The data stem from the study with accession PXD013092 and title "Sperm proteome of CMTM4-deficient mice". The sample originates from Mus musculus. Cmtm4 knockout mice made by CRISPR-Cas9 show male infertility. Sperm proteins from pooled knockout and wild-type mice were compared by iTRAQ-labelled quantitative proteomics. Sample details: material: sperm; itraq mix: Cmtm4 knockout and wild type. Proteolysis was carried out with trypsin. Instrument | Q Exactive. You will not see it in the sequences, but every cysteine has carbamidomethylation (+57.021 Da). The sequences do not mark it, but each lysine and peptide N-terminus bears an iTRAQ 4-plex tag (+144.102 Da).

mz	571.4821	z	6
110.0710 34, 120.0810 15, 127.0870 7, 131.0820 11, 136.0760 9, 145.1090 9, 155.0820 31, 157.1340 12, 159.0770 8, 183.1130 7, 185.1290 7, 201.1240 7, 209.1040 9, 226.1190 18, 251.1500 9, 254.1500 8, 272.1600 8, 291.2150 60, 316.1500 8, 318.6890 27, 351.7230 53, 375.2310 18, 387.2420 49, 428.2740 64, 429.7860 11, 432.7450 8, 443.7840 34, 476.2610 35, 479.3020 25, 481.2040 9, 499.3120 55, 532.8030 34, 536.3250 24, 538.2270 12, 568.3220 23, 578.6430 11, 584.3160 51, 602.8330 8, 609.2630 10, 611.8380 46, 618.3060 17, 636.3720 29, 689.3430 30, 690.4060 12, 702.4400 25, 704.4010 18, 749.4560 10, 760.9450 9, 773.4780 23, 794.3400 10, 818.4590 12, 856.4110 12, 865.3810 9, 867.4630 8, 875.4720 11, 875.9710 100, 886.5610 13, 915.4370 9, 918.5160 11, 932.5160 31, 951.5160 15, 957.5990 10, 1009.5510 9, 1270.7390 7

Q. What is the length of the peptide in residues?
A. Peptide length = 30 residues.

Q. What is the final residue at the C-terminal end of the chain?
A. Lysine, symbol K.

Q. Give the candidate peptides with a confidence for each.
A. KVADALANAAGHLDDLPGALSALSDLHAHK - 0.99

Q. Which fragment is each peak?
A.
y1+	291.2150
y2+	428.2740
y3+	499.3120
y4+	636.3720
y4++	318.6890
y5+	749.4560
y5++	375.2310
y6++	432.7450
y7+	951.5160
y7++	476.2610
y8++	532.8030
y9++	568.3220
y10++	611.8380
b4+	702.4400
b4++	351.7230
b5+	773.4780
b5++	387.2420
b6+	886.5610
b6++	443.7840
b7+	957.5990
b7++	479.3020
b8++	536.3250
b11+	1270.7390
b12++	704.4010
b13++	760.9450
b14++	818.4590
b15++	875.9710
b15+++	584.3160
b16++	932.5160
b18++	1009.5510
y10-H2O++	602.8330
b15-NH3++	867.4630
internal PG-CO	127.0870
internal SA-CO	131.0820
internal PG	155.0820
internal AL-CO	157.1340
internal SA	159.0770
internal LS-H2O	183.1130
internal AL	185.1290
internal LS	201.1240
internal HA	209.1040
internal PGA	226.1190
internal HL	251.1500
internal ALS-H2O	254.1500
internal ALS	272.1600
internal LSD	316.1500
internal HLDD	481.2040
imm. H	110.0710
tag ion	145.1090

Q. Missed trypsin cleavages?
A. 1, on the C-terminal side of K1.